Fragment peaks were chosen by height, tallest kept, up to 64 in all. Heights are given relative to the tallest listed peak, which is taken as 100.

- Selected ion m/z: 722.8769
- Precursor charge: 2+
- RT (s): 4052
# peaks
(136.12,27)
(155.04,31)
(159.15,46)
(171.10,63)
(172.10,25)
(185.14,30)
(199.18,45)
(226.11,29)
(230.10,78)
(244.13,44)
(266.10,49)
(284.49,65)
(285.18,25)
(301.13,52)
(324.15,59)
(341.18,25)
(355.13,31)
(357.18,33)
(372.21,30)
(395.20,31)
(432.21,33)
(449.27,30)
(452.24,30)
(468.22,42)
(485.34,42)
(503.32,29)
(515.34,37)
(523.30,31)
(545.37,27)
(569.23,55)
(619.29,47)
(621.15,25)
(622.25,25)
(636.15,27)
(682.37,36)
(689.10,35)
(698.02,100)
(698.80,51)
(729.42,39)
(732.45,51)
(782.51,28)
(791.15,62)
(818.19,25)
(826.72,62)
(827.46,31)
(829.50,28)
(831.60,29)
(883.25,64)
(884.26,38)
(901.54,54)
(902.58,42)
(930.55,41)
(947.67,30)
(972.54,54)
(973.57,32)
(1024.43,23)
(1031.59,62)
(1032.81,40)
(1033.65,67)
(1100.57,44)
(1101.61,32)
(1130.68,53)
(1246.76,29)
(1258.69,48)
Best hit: VVDDNAVIGIMNGK
How sure: 99%
Not ruled out: none in contention
PTMs: none; Calculated monoisotopic mass: 1443.7392 Da; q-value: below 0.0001; Source protein: DUF4334 domain-containing protein (MSMEG_6352, A0R5X9); Precursor neutral mass: 1443.739 Da
Peak labels: a2 171.10 | b2 199.18 | y4 449.27 | y9 2+ 452.24 | y5-NH3 545.37 | y6 619.29 | y7 732.45 | y8 831.60 | y9 902.58 | y12 1246.76

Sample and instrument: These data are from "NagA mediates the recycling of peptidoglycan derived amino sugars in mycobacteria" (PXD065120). The sample is from Mycolicibacterium smegmatis. Proteins were cut into peptides with trypsin. Run on Orbitrap Fusion. Fragment masses are of low resolution, good to about 0.5 m/z.